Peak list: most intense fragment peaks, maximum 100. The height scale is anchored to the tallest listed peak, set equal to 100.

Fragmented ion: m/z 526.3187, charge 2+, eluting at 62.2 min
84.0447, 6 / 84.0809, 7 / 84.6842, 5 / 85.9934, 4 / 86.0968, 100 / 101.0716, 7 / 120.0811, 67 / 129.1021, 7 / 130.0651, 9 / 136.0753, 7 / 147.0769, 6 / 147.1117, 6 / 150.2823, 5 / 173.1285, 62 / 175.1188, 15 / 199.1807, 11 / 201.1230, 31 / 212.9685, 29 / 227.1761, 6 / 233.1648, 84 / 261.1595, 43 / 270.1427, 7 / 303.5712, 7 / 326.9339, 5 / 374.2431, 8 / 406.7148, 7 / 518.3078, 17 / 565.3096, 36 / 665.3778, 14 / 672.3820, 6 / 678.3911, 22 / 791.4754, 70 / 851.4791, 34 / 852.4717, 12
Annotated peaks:
- 86.0968: L/I immonium
- 233.1648: a2
- 791.4754: y6
- 120.0811: F immonium
- 261.1595: b2
- 565.3096: y4
- 678.3911: y5
- 175.1188: y1
- 199.1807: IL-CO internal
- 374.2431: b3
- 136.0753: Y immonium
- 101.0716: Q immonium
- 84.0447: Q-NH3 immonium
- 227.1761: IL internal
Shortlist:
  FILLYQVR - high, 95%
PTMs: none | Formula: C52H82N12O11 | Mass error: +0.2 ppm | Intensity explained: 63% | Backbone bonds with an ion: 4 of 7 | Observed mass: 1050.623 Da | Order not fixed by the main ion series: F1-I2, Y5-V7

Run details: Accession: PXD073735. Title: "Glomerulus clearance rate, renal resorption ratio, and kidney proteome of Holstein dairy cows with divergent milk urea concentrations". Sample from Bos taurus. Conditions of this sample: strain: German Holstein; material: kidney cortex and medulla; medium: total mixed ration, 15% crude protein. enzyme=trypsin. Spectrometer: Q Exactive HF.